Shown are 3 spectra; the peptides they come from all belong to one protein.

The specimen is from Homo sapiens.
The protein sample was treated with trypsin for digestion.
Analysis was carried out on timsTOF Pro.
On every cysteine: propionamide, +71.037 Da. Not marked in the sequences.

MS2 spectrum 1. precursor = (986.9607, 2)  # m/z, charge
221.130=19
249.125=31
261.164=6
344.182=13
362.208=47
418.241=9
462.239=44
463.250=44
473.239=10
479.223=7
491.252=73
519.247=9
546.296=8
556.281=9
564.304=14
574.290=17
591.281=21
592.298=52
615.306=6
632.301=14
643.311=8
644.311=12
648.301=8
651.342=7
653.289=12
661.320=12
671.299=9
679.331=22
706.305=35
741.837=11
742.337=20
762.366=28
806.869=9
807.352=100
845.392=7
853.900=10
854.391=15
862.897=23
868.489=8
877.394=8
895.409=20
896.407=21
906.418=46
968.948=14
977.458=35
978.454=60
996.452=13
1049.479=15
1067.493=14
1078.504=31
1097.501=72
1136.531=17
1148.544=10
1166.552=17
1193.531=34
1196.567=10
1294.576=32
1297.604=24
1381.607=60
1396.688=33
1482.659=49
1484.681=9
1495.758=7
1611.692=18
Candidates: {"TFLETSTDTAVTN(deam)EWEK": 0.99}
Assigned peaks:
y6	807.352
b4	491.252
y12	1381.607
precursor-NH3++	978.454
b5	592.298
y13	1482.659
b3	362.208
y7	906.418
y3	462.239
y5	706.305
y8	977.458
y10	1193.531
y11	1294.576
y9	1078.504
b2	249.125
b7-H2O	762.366
y15++	862.897
b6	679.331
y4	591.281
b8 13C	896.407
b8	895.409
a2	221.130
y14	1611.692
b11	1166.552
b5-H2O	574.290
b10-H2O	1049.479
y15-NH3++	854.391
b10	1067.493
a5	564.304
b9	996.452
LET internal	344.182
b6-H2O	661.320
y13++	741.837
b4-H2O	473.239
b11-H2O	1148.544
y15-H2O++	853.900
b8-H2O	877.394

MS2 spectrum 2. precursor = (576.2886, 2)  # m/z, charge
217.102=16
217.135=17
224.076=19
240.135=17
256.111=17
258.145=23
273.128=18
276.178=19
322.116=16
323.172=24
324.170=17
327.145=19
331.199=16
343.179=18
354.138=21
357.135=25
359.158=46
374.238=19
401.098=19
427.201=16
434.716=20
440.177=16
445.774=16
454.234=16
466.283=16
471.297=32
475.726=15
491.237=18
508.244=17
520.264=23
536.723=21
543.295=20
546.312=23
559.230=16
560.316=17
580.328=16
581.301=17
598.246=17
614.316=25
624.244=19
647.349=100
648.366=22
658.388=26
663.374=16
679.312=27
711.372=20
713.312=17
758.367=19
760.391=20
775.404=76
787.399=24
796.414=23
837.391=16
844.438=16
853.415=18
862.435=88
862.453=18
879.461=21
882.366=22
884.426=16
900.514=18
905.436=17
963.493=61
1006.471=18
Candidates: {"TSTSQSWVQK": 0.99}
Assigned peaks:
y5	647.349
y7	862.435
y6	775.404
y8	963.493
b4-H2O	359.158
y2-NH3	258.145
y4-NH3	543.295
y3	374.238
y4	560.316
y7-H2O	844.438

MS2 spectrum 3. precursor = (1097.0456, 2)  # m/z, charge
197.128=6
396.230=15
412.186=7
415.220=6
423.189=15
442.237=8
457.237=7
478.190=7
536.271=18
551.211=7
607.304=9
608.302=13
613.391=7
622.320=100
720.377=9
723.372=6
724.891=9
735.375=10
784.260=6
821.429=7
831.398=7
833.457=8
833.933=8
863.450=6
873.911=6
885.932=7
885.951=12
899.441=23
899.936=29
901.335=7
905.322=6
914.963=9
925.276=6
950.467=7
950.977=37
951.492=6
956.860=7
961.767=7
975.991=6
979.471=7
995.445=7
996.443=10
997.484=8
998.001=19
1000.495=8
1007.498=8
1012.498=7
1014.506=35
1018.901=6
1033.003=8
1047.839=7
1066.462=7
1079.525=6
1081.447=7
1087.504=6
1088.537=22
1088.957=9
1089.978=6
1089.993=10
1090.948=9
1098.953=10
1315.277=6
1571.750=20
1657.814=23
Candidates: {"AGAPVPEPPKEEQQQALEQF": 0.99}
Assigned peaks:
b7	622.320
b19++	1014.506
y15++ 13C	899.936
b16	1657.814
y15++	899.441
precursor-NH3++	1088.537
y13	1571.750
y4	536.271
y3	423.189
b5	396.230
b17++	885.951
y6	735.375
y5	607.304
y17++	997.484
y18++	1033.003
b18++	950.467
PV internal	197.128

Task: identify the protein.
Band 4.1-like protein 3 (EPB41L3, Q9Y2J2).

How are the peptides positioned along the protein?
AGAPVPEPPKEEQQQALEQF (29-48), TFLETSTDTAVTNEWEK (741-757), TSTSQSWVQK (816-825).

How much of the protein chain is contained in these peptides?
47 of 1087 residues; coverage 4%.